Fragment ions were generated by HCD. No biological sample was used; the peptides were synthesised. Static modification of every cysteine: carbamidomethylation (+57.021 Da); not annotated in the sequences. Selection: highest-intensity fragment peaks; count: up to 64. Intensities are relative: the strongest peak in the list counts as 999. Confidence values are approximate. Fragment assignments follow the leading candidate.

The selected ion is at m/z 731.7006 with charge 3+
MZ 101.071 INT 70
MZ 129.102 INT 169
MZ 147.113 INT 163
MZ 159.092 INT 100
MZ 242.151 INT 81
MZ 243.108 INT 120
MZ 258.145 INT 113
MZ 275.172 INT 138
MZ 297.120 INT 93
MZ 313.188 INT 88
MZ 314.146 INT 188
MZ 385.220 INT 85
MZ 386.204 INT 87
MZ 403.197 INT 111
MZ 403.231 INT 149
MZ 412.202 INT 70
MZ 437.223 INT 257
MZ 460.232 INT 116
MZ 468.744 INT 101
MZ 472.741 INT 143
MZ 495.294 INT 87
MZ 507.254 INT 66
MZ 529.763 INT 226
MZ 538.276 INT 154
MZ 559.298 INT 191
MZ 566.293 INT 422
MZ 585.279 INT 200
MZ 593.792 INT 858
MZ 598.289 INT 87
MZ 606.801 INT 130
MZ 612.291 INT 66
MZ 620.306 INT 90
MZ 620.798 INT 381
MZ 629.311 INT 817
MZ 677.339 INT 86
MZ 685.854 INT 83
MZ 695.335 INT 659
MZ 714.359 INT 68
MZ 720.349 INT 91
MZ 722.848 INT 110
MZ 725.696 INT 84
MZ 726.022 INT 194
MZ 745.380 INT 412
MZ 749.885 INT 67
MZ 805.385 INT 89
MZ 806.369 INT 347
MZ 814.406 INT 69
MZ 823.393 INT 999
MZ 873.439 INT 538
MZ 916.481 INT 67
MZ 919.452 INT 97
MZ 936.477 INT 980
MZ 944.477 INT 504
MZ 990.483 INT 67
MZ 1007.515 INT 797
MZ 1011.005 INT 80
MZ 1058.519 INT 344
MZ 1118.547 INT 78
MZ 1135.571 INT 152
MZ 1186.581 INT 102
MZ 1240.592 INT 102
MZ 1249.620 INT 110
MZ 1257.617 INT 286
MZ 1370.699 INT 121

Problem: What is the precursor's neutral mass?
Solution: A neutral mass of 2192.080 Da follows from (m/z − 1.00728) × 3.

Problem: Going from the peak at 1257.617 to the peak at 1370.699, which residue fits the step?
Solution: Gap of 113.082 observed, consistent with residue mass 113.084 for leucine or isoleucine (L/I).

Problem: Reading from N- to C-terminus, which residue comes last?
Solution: Lysine (K).

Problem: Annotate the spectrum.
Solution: imm Q (101.07) | y1-H2O (129.10) | y1 (147.11) | imm W (159.09) | int. LQ (242.15) | int. NQ (243.11) | y2-NH3 (258.15) | y2 (275.17) | int. QAL (313.19) | int. QAN (314.15) | y3-H2O (385.22) | y3-NH3 (386.20) | y6-H2O²⁺ (403.20) | y3 (403.23) | y6²⁺ (412.20) | b7²⁺ (437.22) | b4 (460.23) | y7²⁺ (468.74) | b8²⁺ (472.74) | b9²⁺ (529.76) | b5 (559.30) | y4 (566.29) | b10-NH3²⁺ (585.28) | b10²⁺ (593.79) | b11-H2O²⁺ (620.31) | b11-NH3²⁺ (620.80) | b11²⁺ (629.31) | b12-NH3²⁺ (677.34) | b12²⁺ (685.85) | y5 (695.34) | p-H2O³⁺ (725.70) | p-NH3³⁺ (726.02) | b6 (745.38) | b13²⁺ (749.89) | y6-H2O (805.39) | y6-NH3 (806.37) | b14²⁺ (814.41) | y6 (823.39) | b7 (873.44) | a8 (916.48) | y7-NH3 (919.45) | y7 (936.48) | b8 (944.48) | y8-NH3 (990.48) | y8 (1007.52) | y16²⁺ (1011.01) | b9 (1058.52) | y9-NH3 (1118.55) | y9 (1135.57) | b10 (1186.58) | b11-NH3 (1240.59) | y10 (1249.62) | b11 (1257.62) | b12 (1370.70)

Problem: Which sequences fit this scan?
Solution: {"ATMRVWQANQALQEYQQK": "99%"}